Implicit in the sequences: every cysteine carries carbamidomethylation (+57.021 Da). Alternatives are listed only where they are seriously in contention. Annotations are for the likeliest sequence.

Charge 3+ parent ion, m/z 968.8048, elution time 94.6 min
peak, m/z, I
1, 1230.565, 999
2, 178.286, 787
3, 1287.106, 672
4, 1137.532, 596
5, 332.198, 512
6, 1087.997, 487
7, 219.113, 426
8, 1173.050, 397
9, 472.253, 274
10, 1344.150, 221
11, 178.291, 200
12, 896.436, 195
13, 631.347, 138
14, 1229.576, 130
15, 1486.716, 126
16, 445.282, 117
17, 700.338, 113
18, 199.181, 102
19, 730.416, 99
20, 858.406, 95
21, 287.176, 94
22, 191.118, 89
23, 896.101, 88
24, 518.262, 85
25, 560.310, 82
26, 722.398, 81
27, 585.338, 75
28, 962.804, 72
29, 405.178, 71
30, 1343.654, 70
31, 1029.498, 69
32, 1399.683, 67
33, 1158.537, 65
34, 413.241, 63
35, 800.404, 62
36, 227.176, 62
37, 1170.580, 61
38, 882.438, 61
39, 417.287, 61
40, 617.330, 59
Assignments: y4 472.253, y5 585.338, y6 722.398, y8 1029.498, y9 1158.537, y10 1229.576, y12 1399.683, y12++ 700.338, y13 1486.716, y14++ 800.404, y19++ 1087.997, y20++ 1137.532, y21++ 1173.050, y22++ 1230.565, y23++ 1287.106, y23+++ 858.406, y24++ 1343.654, y24+++ 896.101, b2 219.113, b3 332.198, b4 445.282, b5 560.310, b6 631.347, b7 730.416, a2 191.118, a4 417.287, parent-H2O+++ 962.804, int(II-CO) 199.181, int(II) 227.176, int(AIID) 413.241, y24+++ isotope 896.436
Assignment: FAIIDAVN[Ammonia-loss]GEEYLSGLAECFHLPEAR
Confidence: 0.70
Alternatives: -

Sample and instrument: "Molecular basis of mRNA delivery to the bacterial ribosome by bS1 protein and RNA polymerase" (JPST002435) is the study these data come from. organism=Escherichia coli. Experimental condition: fraction: peptide SEC fraction 7. Proteolysis: trypsin. The spectra come from Orbitrap Fusion Lumos, and fragmentation was by HCD.